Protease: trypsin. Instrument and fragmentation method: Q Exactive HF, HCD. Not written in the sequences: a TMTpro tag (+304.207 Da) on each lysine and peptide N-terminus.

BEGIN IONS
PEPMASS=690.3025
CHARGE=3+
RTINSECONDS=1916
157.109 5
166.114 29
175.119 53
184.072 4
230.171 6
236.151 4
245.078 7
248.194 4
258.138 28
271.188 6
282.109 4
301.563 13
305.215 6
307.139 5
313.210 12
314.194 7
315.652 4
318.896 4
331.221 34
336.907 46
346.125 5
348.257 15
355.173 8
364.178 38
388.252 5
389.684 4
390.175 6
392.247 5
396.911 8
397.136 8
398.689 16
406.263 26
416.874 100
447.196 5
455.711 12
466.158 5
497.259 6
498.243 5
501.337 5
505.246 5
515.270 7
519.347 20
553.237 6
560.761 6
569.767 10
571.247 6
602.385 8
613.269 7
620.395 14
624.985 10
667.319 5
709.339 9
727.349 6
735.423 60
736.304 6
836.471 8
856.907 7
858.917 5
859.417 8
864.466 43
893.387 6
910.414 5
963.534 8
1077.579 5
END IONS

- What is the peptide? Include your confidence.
  TLTDEVNS(ph)PDS(ph)DRR
Confidence in the match: confident, 99%

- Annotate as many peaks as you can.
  {"157.109": "y1-H2O+", "166.114": "y2++", "175.119": "y1+", "245.078": "int(DE)", "258.138": "y4-H3PO4++", "305.215": "cleaved tag", "313.210": "y2-H2O+", "314.194": "y2-NH3+", "315.652": "y5-H3PO4++", "331.221": "y2+", "346.125": "int(TDE)", "364.178": "y6-H3PO4++", "406.263": "b1+", "501.337": "b2-H2O+", "515.270": "y4-H3PO4+", "519.347": "b2+", "602.385": "b3-H2O+", "620.395": "b3+", "727.349": "y6-H3PO4+", "735.423": "b4+", "836.471": "a5+", "864.466": "b5+", "963.534": "b6+", "1077.579": "b7+"}